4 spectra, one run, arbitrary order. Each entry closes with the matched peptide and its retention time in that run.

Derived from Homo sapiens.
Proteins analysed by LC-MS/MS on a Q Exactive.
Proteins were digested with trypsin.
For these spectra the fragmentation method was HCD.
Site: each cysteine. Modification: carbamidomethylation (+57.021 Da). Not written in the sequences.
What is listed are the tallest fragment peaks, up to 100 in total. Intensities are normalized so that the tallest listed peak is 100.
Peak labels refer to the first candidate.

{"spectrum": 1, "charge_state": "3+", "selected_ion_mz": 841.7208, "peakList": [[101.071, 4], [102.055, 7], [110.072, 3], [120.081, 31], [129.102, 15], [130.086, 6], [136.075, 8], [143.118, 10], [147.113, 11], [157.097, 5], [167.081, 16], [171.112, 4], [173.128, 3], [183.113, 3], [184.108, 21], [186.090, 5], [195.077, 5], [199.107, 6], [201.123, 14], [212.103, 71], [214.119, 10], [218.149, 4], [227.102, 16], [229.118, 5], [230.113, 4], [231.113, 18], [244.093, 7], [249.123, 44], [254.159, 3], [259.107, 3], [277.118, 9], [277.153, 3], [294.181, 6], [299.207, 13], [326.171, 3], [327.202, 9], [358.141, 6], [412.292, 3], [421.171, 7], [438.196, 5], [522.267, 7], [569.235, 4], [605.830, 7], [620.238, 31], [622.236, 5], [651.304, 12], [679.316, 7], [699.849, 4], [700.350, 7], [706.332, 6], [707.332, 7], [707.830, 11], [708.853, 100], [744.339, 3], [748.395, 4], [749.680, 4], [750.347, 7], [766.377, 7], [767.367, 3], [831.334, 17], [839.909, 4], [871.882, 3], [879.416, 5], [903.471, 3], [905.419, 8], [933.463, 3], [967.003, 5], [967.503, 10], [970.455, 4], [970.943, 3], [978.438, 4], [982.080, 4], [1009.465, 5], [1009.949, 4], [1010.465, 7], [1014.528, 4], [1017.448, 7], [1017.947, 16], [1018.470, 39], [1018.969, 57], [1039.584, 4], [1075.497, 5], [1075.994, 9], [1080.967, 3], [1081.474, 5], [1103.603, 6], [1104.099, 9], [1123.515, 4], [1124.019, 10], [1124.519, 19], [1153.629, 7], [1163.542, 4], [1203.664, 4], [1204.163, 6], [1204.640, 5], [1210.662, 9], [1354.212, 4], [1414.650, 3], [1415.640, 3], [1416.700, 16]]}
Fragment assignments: 147.113: y1; 294.181: y2; 522.267: y5; 651.304: y6; 879.416: y8; 1163.542: y10; 1416.700: y12; 708.853: y12^2+; 839.909: y14^2+; 905.419: y15^2+; 1018.470: y17^2+; 1075.497: y18^2+; 1124.019: y19^2+; 749.680: y19^3+; 277.118: b2; 129.102: y1-18; 130.086: y1-17; 277.153: y2-17; 1009.465: y9-17; 699.849: y12-18^2+; 1009.949: y17-17^2+; 259.107: b2-18; 102.055: a1; 249.123: a2; 244.093: EGG internal; 358.141: PEM internal; 438.196: PNPE internal; 569.235: PNPEM internal; 620.238: PEMFD internal; 110.072: imm. H; 120.081: imm. F; 1018.969: y17^2+ isotope; 1075.994: y18^2+ isotope; 1124.519: y19^2+ isotope
Putative IDs:
* EFPNPEMFDPRHFLDEGGNFK | 0.99
Elution time: 207.5 minutes

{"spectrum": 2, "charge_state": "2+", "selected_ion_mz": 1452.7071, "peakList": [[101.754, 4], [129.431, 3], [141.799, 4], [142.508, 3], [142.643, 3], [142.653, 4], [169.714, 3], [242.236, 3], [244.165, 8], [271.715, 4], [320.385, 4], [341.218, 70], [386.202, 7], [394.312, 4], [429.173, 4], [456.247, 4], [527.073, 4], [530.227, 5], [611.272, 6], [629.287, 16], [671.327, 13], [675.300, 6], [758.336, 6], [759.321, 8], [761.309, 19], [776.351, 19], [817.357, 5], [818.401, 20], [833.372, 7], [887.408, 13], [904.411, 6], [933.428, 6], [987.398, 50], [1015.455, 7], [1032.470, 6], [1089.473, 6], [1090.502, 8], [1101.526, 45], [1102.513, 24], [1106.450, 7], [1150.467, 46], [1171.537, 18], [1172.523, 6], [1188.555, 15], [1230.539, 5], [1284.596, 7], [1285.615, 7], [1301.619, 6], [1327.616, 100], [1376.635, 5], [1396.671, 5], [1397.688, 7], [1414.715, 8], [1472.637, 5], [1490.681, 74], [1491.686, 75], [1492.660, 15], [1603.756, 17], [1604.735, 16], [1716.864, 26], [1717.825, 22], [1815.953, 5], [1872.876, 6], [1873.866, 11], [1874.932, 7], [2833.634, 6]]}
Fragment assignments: 244.165: y2; 341.218: y3; 456.247: y4; 671.327: y6; 818.401: y7; 933.428: y8; 1101.526: y10; 1327.616: y12; 1490.681: y13; 1603.756: y14; 1716.864: y15; 386.202: b4; 629.287: b6; 776.351: b7; 833.372: b8; 904.411: b9; 1032.470: b10; 1188.555: b12; 1414.715: b14; 611.272: b6-18; 758.336: b7-18; 759.321: b7-17; 1015.455: b10-17; 1171.537: b12-17; 1397.688: b14-17; 429.173: NAQD internal; 1491.686: y13 isotope
Putative IDs:
* VTNAQDFGAQGVLIYPEPADFSQDPPK | 0.99
Elution time: 169.2 minutes

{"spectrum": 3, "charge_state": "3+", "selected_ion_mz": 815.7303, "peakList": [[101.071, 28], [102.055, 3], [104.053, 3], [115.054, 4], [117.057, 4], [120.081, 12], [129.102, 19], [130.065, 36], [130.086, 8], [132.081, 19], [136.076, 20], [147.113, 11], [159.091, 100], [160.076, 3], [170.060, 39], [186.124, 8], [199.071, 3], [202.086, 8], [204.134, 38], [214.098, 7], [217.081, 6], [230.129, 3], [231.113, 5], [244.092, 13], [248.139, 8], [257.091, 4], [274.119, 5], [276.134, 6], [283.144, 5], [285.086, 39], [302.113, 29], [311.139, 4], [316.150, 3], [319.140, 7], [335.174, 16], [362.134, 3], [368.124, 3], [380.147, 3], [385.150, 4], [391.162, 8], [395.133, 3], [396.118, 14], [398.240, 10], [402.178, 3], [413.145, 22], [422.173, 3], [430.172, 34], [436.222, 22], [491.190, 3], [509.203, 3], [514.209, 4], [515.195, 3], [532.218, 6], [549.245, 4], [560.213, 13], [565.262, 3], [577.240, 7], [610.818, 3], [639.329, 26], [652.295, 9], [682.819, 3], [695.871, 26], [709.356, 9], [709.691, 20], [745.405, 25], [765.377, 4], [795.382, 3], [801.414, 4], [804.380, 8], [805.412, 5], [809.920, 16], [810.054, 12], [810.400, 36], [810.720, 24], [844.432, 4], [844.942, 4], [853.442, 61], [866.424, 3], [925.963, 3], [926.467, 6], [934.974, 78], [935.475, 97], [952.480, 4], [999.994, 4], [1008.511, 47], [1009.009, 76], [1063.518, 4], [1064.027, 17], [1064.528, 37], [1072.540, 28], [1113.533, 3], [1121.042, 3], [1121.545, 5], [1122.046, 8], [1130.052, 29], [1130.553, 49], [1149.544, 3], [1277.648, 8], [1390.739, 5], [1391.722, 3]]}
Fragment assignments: 147.113: y1; 204.134: y2; 335.174: y3; 436.222: y4; 565.262: y5; 652.295: y6; 765.377: y7; 866.424: y8; 1064.528: y10; 610.818: y11^2+; 1277.648: y12; 639.329: y12^2+; 1390.739: y13; 695.871: y13^2+; 745.405: y14^2+; 809.920: y15^2+; 853.442: y16^2+; 934.974: y17^2+; 1008.511: y18^2+; 1072.540: y19^2+; 1130.052: y20^2+; 302.113: b2; 430.172: b3; 577.240: b4; 129.102: y1-18; 130.086: y1-17; 186.124: y2-18; 801.414: y15-17^2+; 844.432: y16-18^2+; 925.963: y17-18^2+; 926.467: y17-17^2+; 999.994: y18-17^2+; 1064.027: y19-17^2+; 1121.042: y20-18^2+; 413.145: b3-17; 560.213: b4-17; 682.819: b11-17^2+; 274.119: a2; 402.178: a3; 549.245: a4; 810.054: prec-17^3+; 199.071: SE-18 internal; 217.081: SE internal; 244.092: DQ internal; 248.139: QF-28 internal; 276.134: QF internal; 283.144: FY-28 internal; 311.139: FY internal; 316.150: SEV internal; 362.134: YSE-18 internal; 380.147: YSE internal; 391.162: DQF internal; 101.071: imm. Q; 102.055: imm. E; 104.053: imm. M; 120.081: imm. F; 136.076: imm. Y; 159.091: imm. W; 935.475: y17^2+ isotope; 1009.009: y18^2+ isotope; 1121.545: y20-18^2+ isotope; 1122.046: y20-18^2+ 2nd isotope; 1130.553: y20^2+ isotope
Putative IDs:
* WDQFYSEVLGRPTTLSETMGK | 0.99
Elution time: 163.0 minutes

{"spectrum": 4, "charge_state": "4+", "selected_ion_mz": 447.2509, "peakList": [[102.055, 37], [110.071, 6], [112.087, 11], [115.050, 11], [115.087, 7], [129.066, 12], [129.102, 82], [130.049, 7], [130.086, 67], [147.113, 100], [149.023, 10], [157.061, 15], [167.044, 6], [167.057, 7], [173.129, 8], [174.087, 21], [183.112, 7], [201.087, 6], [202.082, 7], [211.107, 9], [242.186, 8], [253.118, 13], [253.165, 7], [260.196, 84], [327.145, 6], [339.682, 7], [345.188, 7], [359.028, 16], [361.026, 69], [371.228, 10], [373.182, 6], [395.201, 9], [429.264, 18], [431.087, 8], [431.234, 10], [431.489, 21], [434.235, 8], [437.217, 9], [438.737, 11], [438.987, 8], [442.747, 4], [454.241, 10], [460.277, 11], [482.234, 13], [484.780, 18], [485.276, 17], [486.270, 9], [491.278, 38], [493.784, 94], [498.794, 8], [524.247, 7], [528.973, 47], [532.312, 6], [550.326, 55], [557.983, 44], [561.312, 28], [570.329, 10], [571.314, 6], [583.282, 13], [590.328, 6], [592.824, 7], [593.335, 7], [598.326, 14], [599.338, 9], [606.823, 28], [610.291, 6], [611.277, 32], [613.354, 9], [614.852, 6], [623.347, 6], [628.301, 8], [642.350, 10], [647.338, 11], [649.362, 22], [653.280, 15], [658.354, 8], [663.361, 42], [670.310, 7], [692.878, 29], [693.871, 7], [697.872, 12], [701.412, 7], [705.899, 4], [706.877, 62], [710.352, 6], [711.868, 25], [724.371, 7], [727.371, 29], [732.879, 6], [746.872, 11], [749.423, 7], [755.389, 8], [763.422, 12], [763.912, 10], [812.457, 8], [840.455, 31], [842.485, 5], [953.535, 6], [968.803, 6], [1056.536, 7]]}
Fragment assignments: 147.113: y1; 260.196: y2; 460.277: y4; 701.412: y6; 429.264: y7^2+; 493.784: y8^2+; 550.326: y9^2+; 614.852: y10^2+; 491.278: y12^3+; 528.973: y13^3+; 557.983: y14^3+; 202.082: b2; 129.102: y1-18; 130.086: y1-17; 242.186: y2-18; 371.228: y3-18; 570.329: y5-18; 484.780: y8-18^2+; 485.276: y8-17^2+; 649.362: y11-18^2+; 454.241: b4-17; 670.310: b6-17; 755.389: b13-17^2+; 174.087: a2; 442.747: prec-18^4+; 201.087: AE internal; 373.182: RSE internal; 486.270: LRSE internal; 102.055: imm. E; 112.087: imm. R-17
Putative IDs:
* NSLRSEIERLQAEIK | 0.99
Elution time: 129.8 minutes